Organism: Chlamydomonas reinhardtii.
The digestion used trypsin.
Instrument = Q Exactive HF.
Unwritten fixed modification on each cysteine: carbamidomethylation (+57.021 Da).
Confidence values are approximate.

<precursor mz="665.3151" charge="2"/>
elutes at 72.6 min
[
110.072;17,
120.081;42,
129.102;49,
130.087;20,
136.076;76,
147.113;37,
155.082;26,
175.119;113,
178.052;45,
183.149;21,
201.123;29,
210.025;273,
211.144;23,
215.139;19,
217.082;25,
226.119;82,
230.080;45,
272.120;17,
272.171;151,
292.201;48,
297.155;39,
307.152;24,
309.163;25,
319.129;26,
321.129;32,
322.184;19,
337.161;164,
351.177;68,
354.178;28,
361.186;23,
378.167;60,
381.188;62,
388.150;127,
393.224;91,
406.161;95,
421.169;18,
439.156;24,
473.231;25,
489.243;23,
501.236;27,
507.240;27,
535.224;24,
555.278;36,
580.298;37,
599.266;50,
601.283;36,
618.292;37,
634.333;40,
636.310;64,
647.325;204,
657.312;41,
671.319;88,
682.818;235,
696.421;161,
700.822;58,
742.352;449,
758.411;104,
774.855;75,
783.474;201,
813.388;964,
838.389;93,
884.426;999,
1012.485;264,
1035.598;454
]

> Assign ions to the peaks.
- 120.081: immonium F
- 136.076: immonium Y
- 155.082: internal-GP
- 175.119: y1
- 226.119: internal-PQ
- 297.155: internal-PQA
- 322.184: y2
- 354.178: internal-GPQA
- 393.224: y3
- 421.169: internal-AAYD
- 555.278: y10^2
- 671.319: y5
- 742.352: y6
- 813.388: y7
- 884.426: y8
- 1012.485: y9

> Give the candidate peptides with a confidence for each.
YGPQAAAYDAFR, probability 0.99

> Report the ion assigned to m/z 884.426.
Ion: y8. m/z: 884.426. Corresponds to the last 8 residues (AAAYDAFR), charge 1+.